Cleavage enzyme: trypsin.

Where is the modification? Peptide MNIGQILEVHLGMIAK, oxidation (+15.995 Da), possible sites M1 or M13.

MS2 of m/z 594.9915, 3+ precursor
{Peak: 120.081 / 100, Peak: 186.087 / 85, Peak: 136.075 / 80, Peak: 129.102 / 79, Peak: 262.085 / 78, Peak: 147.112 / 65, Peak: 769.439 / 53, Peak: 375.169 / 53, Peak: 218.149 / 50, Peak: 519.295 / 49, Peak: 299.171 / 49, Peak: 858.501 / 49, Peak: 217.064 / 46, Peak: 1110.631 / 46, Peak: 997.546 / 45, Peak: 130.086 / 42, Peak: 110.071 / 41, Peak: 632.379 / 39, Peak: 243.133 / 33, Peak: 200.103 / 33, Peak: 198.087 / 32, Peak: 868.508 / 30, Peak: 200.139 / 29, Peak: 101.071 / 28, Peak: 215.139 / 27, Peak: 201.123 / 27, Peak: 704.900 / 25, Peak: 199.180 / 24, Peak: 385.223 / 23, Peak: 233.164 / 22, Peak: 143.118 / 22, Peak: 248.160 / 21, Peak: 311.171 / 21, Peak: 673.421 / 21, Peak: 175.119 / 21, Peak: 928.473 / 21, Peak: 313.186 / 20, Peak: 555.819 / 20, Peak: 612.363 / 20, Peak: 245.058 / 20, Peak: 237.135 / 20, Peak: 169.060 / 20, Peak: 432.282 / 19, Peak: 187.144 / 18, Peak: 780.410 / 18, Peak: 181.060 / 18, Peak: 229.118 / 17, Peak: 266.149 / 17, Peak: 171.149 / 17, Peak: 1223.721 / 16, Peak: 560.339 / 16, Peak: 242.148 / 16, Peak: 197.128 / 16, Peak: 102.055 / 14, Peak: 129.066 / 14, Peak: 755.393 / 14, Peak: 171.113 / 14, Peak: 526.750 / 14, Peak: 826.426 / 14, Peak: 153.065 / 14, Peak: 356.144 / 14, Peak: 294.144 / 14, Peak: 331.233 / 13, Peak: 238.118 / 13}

On the basis of b2+ at 262.085, b3+ at 375.169 and y5+ at 519.295, the site that fits is M1, not M13. M(+15.99)NIGQILEVHLGMIAK, with M1 as the site.

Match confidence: 0.99
Assigned peaks: 147.112 = y1+ | 218.149 = y2+ | 331.233 = y3+ | 519.295 = y5+ | 632.379 = y6+ | 769.439 = y7+ | 385.223 = y7++ | 868.508 = y8+ | 997.546 = y9+ | 1110.631 = y10+ | 555.819 = y10++ | 1223.721 = y11+ | 612.363 = y11++ | 704.900 = y13++ | 262.085 = b2+ | 375.169 = b3+ | 129.102 = y1-H2O+ | 130.086 = y1-NH3+ | 200.139 = y2-H2O+ | 201.123 = y2-NH3+ | 198.087 = b2-CH4SO+ | 245.058 = b2-NH3+ | 311.171 = b3-CH4SO+ | 299.171 = int. IGQ | 101.071 = immonium Q | 102.055 = immonium E | 110.071 = immonium H